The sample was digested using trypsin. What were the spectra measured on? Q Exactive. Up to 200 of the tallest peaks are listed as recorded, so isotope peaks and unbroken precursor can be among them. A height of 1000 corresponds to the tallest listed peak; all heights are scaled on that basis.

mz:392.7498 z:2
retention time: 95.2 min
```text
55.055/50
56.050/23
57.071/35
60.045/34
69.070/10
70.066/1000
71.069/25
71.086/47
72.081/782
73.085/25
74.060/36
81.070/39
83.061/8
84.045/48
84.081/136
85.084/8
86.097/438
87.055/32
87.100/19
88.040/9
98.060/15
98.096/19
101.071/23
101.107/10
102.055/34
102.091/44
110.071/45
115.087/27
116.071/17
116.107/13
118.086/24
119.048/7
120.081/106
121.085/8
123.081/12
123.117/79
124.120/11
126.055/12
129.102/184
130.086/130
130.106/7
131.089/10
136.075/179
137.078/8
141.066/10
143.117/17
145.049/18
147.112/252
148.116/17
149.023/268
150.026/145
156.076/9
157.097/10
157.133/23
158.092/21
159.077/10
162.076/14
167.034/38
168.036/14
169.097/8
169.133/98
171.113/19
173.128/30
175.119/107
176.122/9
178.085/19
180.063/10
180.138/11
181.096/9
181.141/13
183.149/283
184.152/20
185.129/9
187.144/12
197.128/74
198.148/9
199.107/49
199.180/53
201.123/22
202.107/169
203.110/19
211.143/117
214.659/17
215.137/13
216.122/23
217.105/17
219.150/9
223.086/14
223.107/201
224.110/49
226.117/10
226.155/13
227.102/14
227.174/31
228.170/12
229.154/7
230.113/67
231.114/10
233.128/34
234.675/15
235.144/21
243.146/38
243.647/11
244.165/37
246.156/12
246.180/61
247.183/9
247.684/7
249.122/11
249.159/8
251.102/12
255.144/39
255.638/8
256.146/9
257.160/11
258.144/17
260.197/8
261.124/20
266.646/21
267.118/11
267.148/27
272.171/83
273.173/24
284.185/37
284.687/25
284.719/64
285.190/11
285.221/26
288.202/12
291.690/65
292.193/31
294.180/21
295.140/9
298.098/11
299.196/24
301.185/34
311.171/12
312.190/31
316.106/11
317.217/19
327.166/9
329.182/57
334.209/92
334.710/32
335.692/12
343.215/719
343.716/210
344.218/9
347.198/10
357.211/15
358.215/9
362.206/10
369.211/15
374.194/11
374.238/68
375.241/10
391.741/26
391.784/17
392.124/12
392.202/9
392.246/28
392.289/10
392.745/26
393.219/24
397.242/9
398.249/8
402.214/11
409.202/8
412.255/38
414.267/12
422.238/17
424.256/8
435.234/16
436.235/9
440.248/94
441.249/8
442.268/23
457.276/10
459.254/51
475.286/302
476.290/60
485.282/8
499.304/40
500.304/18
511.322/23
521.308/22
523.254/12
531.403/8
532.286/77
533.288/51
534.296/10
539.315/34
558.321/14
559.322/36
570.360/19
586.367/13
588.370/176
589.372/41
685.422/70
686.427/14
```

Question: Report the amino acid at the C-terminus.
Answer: K, that is, lysine.

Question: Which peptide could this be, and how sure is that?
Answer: VPLTGAVK 0.99

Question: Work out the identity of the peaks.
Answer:
y1: 147.112
y2: 246.180
y3: 317.217
y4: 374.238
y5: 475.286
y6: 588.370
y7: 685.422
y7^2+: 343.215
b2: 197.128
b6: 539.315
y1-H2O: 129.102
y1-NH3: 130.086
y2-H2O: 228.170
y2-NH3: 229.154
y4-NH3: 357.211
y5-H2O: 457.276
y6-H2O: 570.360
y7-H2O^2+: 334.209
b6-H2O: 521.308
a2: 169.133
a6: 511.322
precursor^2+: 392.745
int(TG-H2O): 141.066
int(AV-CO): 143.117
int(TG): 159.077
int(AV): 171.113
int(PL-CO): 183.149
int(LT-CO): 187.144
int(PL): 211.143
int(LT): 215.137
int(TGA): 230.113
int(PLT-H2O): 294.180
int(PLT): 312.190
int(TGAV): 329.182
int(PLTG): 369.211
int(PLTGA): 440.248
Imm-P: 70.066
Imm-V: 72.081
Imm-T: 74.060
Imm-K-NH3: 84.081
Imm-L/I: 86.097
Imm-K: 101.107
Imm-P 13C: 71.069
Imm-V 13C: 73.085
Imm-K-NH3 13C: 85.084
Imm-L/I 13C: 87.100
y1-H2O 13C: 130.106
y1-NH3 13C: 131.089
y1 13C: 148.116
int(PL-CO) 13C: 184.152
int(TGA) 13C: 231.114
y2 13C: 247.183
y7-H2O^2+ 13C: 334.710
y7^2+ 13C: 343.716
y7^2+ 13C2: 344.218
y4 13C: 375.241
int(PLTGA) 13C: 441.249
y5 13C: 476.290
y6 13C: 589.372
y7 13C: 686.427

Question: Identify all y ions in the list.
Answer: y1, y2, y3, y4, y5, y6 and y7.

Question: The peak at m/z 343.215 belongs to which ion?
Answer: That peak, m/z 343.215, is y7^2+: the last 7 residues (PLTGAVK), charge 2+.

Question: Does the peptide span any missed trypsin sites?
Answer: The peptide contains none.